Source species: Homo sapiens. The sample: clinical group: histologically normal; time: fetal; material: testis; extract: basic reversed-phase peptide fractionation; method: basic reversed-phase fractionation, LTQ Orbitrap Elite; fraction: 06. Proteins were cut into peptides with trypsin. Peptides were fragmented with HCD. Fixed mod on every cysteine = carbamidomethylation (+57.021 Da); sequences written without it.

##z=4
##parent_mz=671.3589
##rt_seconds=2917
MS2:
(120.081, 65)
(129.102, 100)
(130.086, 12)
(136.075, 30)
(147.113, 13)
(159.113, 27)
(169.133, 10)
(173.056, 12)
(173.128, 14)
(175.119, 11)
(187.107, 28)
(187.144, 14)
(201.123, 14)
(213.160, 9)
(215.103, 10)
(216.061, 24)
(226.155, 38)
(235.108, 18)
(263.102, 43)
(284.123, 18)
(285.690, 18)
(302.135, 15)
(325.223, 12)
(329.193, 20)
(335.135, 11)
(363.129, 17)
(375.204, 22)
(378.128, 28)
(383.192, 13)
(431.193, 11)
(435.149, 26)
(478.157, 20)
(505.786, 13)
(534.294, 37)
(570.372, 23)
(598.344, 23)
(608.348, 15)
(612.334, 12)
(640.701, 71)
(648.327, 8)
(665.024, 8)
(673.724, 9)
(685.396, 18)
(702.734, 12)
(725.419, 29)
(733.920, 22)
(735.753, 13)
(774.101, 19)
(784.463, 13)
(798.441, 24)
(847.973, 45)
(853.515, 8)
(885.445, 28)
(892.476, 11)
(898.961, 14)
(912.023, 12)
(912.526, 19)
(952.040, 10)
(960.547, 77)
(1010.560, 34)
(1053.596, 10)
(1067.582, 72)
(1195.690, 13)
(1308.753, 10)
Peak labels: {"175.12": "y1 +R", "329.19": "y3 +GP", "570.37": "y5 +LK", "285.69": "y5(2+)", "685.40": "y6 +D", "784.46": "y7 +V", "1010.56": "y9 +PE", "505.79": "y9(2+)", "1067.58": "y10 +G", "534.29": "y10(2+)", "1195.69": "y11 +K", "598.34": "y11(2+)", "1308.75": "y12 +L", "733.92": "y14(2+) +GT", "798.44": "y15(2+) +E", "847.97": "y16(2+) +V", "912.02": "y17(2+) +K", "608.35": "y17(3+)", "960.55": "y18(2+) +P", "640.70": "y18(3+)", "673.72": "y19(3+) +V", "1053.60": "y20(2+) +S", "702.73": "y20(3+)", "735.75": "y21(3+) +V", "774.10": "y22(3+) +D", "216.06": "b2 +(carb)-GD", "363.13": "b3 +F", "478.16": "b4 +D", "885.45": "b17(2+)", "952.04": "y18-NH3(2+)", "335.14": "a3", "159.11": "int(VS-CO)", "187.11": "int(VS)", "215.10": "int(DV)", "226.16": "int(PK)", "235.11": "int(DF-CO)", "263.10": "int(DF)", "284.12": "int(GPE)", "302.14": "int(DVS)", "325.22": "int(VPK)", "378.13": "int(DFD)", "383.19": "int(GPEV)", "612.33": "int(PKVEGT)", "120.08": "immonium F", "912.53": "y17(2+)+i"}
Best hit: (carb)-GDFDVSVPKVEGTLKGPEVDLKGPR, 99%
Modified residues: carbamylation on the N-terminus
Elemental formula: C118H192N32O39
Monoisotopic mass: 2681.4024 Da
Backbone bonds with an ion: 20 of 24
Residues whose order the peaks leave open: G1-D2, G12-T13, L21-K22, G23-P24